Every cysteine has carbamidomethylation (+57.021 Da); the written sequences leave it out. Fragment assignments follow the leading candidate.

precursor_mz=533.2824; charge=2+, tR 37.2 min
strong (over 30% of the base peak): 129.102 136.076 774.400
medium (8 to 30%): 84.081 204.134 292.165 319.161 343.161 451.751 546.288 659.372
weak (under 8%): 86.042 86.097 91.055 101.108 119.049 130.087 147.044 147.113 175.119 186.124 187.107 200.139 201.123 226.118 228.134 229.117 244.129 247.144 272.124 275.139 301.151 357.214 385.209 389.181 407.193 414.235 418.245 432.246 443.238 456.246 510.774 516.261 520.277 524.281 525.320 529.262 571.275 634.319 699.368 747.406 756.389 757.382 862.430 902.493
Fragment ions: y1 +K (147.113), y2 +G (204.134), y3 +D (319.161), y4 +L (432.246), y5 +N (546.288), y6 +I (659.372), y7 +D (774.400), y8 +K (902.493), y8++ (451.751), b2 +YK (292.165), b3 +D (407.193), b4 +I (520.277), b5 +N (634.319), b6 +L (747.406), b7 +D (862.430), y1-H2O (129.102), y1-NH3 (130.087), y2-H2O (186.124), y2-NH3 (187.107), y3-H2O (301.151), y4-H2O (414.235), y5-NH3 (529.262), y7-H2O (756.389), y8-NH3++ (443.238), b2-NH3 (275.139), b3-H2O (389.181), p-H2O++ (524.281), internal IN-CO (200.139), internal DI-CO (201.123), internal IN (228.134), internal DI (229.117), internal KD (244.129), internal DIN (343.161), internal KDI (357.214), internal DINL (456.246), K-NH3 immonium (84.081), L/I immonium (86.097), K immonium (101.108), Y immonium (136.076)
ID: YKDINLDGK, probability 99%
Calculated mass: 1064.5502 Da; Error: +0.0 ppm; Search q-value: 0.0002; Residues the ladder does not order: none

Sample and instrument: Sample origin: Segatella baroniae B14. Experimental condition: strain: B14; material: cells; medium: M2-B. Protease used: trypsin. Which instrument and fragmentation? Q Exactive HF and HCD.